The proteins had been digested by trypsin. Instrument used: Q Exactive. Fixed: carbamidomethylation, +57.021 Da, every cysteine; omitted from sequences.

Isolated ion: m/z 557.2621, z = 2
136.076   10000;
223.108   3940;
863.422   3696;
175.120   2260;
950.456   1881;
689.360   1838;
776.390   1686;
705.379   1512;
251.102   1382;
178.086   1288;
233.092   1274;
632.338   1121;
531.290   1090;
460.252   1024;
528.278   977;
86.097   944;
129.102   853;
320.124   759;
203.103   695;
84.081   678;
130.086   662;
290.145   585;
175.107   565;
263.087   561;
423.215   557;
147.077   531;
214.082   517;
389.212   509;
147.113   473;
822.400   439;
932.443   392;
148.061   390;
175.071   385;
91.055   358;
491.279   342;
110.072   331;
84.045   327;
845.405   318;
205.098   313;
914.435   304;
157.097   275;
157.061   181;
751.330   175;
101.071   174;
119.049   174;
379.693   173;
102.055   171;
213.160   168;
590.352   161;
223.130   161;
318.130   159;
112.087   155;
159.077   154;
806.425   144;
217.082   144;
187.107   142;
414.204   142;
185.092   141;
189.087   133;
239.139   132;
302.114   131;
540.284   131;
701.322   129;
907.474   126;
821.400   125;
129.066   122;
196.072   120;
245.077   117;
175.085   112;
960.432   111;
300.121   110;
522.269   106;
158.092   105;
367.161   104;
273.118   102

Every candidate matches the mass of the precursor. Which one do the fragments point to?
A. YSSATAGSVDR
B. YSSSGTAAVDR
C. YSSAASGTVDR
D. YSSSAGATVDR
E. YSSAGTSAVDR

B, i.e. YSSSGTAAVDR. Matched b and y ions stand at 7 for A, 11 for B, 7 for C, 8 for D and 8 for E.

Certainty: 0.99
Matched peaks: immonium R-NH3 at 112.09, immonium Y at 136.08, int(SS-CO) at 147.08, int(SS-H2O) at 157.06, y1-NH3+ at 158.09, int(GT) at 159.08, int(SS) at 175.07, y1+ at 175.12, a2+ at 223.11, b2-H2O+ at 233.09, b2+ at 251.10, y2-NH3+ at 273.12, y2+ at 290.15, b3-H2O+ at 320.12, y8-H2O++ at 379.69, y3+ at 389.21, y9-H2O++ at 423.22, y4+ at 460.25, y5+ at 531.29, y6+ at 632.34, y7+ at 689.36, y8+ at 776.39, y9-H2O+ at 845.41, y9+ at 863.42, y10-H2O+ at 932.44, y10+ at 950.46